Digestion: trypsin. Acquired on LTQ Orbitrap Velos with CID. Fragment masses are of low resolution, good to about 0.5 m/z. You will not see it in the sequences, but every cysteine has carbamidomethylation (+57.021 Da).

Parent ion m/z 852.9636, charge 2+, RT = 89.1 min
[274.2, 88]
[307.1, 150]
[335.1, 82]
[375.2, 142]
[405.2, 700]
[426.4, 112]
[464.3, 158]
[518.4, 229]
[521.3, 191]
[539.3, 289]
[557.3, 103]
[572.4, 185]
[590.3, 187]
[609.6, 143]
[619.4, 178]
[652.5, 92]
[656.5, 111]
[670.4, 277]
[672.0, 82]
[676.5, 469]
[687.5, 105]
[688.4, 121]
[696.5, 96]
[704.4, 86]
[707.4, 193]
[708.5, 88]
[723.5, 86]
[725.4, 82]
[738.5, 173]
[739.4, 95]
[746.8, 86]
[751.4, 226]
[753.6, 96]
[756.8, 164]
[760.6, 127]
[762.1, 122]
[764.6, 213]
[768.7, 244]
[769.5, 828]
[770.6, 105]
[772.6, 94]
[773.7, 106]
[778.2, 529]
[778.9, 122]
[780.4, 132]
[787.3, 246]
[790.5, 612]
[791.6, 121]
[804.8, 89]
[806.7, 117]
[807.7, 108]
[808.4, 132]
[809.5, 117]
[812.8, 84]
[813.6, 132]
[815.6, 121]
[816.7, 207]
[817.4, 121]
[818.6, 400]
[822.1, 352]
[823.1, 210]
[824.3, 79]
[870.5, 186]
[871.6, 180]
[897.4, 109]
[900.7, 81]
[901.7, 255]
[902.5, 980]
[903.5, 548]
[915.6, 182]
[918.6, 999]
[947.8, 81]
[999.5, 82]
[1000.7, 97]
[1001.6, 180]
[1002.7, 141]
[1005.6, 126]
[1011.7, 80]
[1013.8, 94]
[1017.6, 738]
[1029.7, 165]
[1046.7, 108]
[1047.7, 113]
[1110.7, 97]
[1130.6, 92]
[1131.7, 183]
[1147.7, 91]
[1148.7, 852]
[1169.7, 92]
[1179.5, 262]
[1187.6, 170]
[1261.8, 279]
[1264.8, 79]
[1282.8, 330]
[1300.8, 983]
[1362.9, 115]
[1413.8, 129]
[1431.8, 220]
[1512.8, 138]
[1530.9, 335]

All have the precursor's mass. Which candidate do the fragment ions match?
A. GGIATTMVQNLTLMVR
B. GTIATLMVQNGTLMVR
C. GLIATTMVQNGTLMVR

It is B, GTIATLMVQNGTLMVR. Number of matched b and y ions: 10 for A, 22 for B and 19 for C.

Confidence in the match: 0.99
Fragment annotation: 274.2 y(2) | 405.2 y(3) | 426.4 b(5)-H2O | 518.4 y(4) | 539.3 b(6)-H2O | 557.3 b(6) | 619.4 y(5) | 670.4 b(7)-H2O | 676.5 y(6) | 688.4 b(7) | 769.5 b(8)-H2O | 770.6 b(8)-H2O iso1 | 790.5 y(7) | 791.6 y(7) iso1 | 915.6 b(9) | 918.6 y(8) | 1011.7 b(10)-H2O | 1017.6 y(9) | 1029.7 b(10) | 1130.6 y(10)-H2O | 1148.7 y(10) | 1169.7 b(12)-H2O | 1187.6 b(12) | 1261.8 y(11) | 1282.8 b(13)-H2O | 1300.8 b(13) | 1362.9 y(12) | 1413.8 b(14)-H2O | 1431.8 b(14) | 1512.8 b(15)-H2O | 1530.9 b(15)